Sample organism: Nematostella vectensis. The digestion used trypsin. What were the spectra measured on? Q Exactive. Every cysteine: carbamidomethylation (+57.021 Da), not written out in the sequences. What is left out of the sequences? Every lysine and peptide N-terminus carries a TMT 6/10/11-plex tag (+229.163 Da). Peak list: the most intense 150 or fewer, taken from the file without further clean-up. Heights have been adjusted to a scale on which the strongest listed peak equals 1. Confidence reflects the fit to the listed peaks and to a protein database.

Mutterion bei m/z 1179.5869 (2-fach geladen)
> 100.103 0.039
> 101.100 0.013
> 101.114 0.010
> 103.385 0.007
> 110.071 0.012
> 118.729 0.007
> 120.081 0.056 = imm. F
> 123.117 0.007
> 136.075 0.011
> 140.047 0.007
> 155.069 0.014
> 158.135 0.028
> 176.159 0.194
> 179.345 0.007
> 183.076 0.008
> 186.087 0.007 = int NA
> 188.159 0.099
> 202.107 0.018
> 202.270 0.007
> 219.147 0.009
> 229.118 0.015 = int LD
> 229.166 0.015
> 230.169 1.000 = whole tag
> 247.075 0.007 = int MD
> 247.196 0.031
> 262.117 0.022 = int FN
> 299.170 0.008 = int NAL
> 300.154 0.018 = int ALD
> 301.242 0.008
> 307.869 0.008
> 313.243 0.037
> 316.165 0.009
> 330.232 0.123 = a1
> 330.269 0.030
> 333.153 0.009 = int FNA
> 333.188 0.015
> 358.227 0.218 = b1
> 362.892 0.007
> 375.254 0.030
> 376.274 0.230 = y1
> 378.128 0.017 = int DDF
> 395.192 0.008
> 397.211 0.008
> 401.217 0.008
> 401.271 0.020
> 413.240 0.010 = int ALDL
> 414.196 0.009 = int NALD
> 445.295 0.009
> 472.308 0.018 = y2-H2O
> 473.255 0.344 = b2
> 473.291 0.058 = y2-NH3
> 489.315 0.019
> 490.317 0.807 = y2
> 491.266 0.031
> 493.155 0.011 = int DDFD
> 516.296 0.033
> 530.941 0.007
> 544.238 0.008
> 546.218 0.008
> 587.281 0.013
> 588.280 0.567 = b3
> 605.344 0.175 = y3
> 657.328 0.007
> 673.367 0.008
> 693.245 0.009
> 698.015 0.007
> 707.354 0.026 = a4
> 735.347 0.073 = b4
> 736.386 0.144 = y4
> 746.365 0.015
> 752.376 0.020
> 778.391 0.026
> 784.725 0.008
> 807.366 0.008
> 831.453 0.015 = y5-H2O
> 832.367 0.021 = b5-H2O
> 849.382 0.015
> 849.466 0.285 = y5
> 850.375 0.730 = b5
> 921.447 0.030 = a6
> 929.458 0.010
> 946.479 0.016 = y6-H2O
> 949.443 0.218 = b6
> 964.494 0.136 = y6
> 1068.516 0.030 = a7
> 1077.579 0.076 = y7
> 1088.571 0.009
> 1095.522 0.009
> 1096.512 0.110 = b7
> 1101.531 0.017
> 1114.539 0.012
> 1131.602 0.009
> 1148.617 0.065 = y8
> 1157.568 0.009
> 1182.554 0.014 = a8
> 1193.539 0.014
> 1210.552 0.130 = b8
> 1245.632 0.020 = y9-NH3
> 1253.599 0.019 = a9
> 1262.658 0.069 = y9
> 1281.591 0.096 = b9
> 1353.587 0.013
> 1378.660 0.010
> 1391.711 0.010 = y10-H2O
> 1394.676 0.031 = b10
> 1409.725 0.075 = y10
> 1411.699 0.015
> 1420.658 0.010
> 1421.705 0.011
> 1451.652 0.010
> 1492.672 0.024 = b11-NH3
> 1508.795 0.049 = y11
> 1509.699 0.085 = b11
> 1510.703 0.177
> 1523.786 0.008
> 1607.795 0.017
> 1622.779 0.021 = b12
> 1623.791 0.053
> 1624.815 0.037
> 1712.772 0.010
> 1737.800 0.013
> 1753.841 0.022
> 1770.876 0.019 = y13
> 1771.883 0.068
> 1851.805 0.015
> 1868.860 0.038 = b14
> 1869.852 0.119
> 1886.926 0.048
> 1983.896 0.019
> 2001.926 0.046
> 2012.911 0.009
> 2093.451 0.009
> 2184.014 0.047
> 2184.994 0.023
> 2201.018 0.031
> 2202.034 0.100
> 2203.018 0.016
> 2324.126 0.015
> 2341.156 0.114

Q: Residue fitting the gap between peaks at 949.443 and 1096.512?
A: The separation is 147.069, consistent with phenylalanine (F) at residue mass 147.068.

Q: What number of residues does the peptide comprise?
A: 16 amino acid residues.

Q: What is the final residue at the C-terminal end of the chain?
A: Lysine [K].

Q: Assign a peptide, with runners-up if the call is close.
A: QDDFDVFNALDLMDNK, probability 99%

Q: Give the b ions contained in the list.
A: b1, b2, b3, b4, b5, b6, b7, b8, b9, b10, b11, b12 and b14.

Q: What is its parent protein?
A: Glycylpeptide N-tetradecanoyltransferase (NEMVEDRAFT_v1g172911, A7SPM6), residues 440 to 455.

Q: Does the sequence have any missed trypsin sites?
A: No missed sites.

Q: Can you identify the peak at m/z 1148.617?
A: It is y8 at m/z 1148.617: the last 8 residues (ALDLMDNK), charge 1+.